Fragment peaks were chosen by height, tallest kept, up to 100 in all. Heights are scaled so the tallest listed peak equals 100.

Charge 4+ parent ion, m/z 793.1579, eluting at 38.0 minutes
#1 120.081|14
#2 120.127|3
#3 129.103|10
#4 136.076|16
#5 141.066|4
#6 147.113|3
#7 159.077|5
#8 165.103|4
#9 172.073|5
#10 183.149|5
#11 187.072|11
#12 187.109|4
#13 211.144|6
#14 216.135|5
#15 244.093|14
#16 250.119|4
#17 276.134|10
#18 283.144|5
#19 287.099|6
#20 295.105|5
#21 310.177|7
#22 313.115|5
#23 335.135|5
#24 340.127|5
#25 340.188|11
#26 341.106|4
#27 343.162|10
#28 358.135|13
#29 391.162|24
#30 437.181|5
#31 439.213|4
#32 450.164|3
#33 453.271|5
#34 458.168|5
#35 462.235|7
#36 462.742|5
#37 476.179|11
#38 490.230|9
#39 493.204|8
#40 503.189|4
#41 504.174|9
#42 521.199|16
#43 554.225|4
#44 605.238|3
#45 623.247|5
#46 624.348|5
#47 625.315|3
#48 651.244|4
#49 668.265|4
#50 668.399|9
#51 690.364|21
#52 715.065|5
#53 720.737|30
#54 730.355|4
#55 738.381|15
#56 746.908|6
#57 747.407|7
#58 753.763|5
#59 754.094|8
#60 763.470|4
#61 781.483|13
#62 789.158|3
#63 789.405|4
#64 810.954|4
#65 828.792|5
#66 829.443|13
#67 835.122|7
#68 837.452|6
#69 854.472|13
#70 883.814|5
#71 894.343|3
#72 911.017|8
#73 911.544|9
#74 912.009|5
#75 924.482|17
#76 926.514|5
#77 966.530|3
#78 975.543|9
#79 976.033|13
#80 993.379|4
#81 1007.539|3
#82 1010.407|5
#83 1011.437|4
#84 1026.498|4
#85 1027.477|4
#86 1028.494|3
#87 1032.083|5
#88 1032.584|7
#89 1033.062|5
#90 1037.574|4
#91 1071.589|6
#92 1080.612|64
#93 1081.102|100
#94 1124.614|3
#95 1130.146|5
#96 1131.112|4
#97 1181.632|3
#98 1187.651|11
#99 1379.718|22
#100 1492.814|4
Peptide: ADGNYFQDVPLEISKLPTGSLSVNGKEYK
Estimated confidence: 0.99
Modified residues: none; Precursor mass error: +1.4 ppm; Matched intensity: 67%; Bonds covered: 24 of 28; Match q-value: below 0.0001; Protein match: Peptidase M28 (Celly_3141, F0RE03); Position in protein: 90-118; Taxon: Cellulophaga lytica; Residues the ladder does not order: A1-D2, P17-T18, N24-K26
Interpreted peaks: 120.081: Imm-F, 129.103: y1-H2O, 136.076: Imm-Y, 147.113: y1, 159.077: a2, 172.073: internal GN, 183.149: internal PL-CO, 187.072: b2, 187.109: internal SV, 211.144: internal PL, 216.135: internal SK, 244.093: b3, 276.134: internal FQ, 287.099: internal DGN, 310.177: y2, 335.135: internal GNY, 340.127: b4-H2O, 340.188: internal PLE, 341.106: b4-NH3, 343.162: internal QDV, 358.135: b4, 391.162: internal FQD, 439.213: y3, 450.164: internal DGNY, 453.271: internal PLEI, 462.742: y8^2+, 490.230: internal FQDV, 493.204: a5, 503.189: b5-H2O, 504.174: b5-NH3, 521.199: b5, 554.225: internal YFQD, 651.244: b6-NH3, 668.265: b6, 668.399: internal PLEISK, 690.364: y13^2+, 720.737: y20^3+, 738.381: y6, 746.908: y14^2+, 747.407: y14^2+ isotope, 753.763: y21^3+, 754.094: y21^3+ isotope, 810.954: y15^2+, 837.452: y7, 854.472: y16^2+, 883.814: y24^3+, 894.343: b8-NH3, 911.017: y17^2+, 924.482: y8, 966.530: y18-H2O^2+, 975.543: y18^2+, 993.379: b9-NH3, 1010.407: b9, 1032.083: y19^2+, 1032.584: y19^2+ isotope, 1037.574: y9, 1071.589: y20-H2O^2+, 1080.612: y20^2+, 1124.614: y10, 1130.146: y21^2+, 1181.632: y11, 1187.651: y22^2+, 1379.718: y13, 1492.814: y14

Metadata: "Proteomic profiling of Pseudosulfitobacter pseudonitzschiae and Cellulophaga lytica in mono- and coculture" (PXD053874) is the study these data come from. Species in the dataset: Cellulophaga lytica and Pseudosulfitobacter pseudonitzschiae. The sample: material: cells from agar colonies; medium: RMAR agar (1.2% agar). Proteolysis was carried out with trypsin. Setup: Orbitrap Exploris 480, HCD.